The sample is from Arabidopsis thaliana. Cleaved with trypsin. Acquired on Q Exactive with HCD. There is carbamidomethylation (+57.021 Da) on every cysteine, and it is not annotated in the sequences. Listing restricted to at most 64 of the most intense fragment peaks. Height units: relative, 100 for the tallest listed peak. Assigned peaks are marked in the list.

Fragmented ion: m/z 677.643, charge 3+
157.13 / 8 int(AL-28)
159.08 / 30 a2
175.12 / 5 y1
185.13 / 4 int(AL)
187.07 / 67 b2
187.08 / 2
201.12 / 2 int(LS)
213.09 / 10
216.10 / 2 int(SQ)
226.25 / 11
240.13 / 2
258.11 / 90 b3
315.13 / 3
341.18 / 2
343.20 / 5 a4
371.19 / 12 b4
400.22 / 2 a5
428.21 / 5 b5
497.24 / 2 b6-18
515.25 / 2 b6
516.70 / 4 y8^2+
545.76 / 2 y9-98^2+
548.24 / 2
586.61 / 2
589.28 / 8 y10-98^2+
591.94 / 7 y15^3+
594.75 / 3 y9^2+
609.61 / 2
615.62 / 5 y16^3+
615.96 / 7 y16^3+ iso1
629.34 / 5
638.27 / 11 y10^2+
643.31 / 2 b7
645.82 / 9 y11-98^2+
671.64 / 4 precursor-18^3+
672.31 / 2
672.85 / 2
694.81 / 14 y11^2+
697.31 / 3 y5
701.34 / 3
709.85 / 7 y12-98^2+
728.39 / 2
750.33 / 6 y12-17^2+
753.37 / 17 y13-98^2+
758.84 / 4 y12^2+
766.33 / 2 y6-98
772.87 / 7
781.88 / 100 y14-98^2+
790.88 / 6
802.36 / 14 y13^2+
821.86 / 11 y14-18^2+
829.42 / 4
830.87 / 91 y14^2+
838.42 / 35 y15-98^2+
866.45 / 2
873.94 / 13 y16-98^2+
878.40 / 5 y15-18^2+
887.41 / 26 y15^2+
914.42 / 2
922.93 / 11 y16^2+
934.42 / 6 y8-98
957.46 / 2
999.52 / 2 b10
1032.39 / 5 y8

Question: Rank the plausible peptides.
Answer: DAALGSQLSRPAS[+79.9663]CNTFR
ID confidence: probable
Other candidates: n/a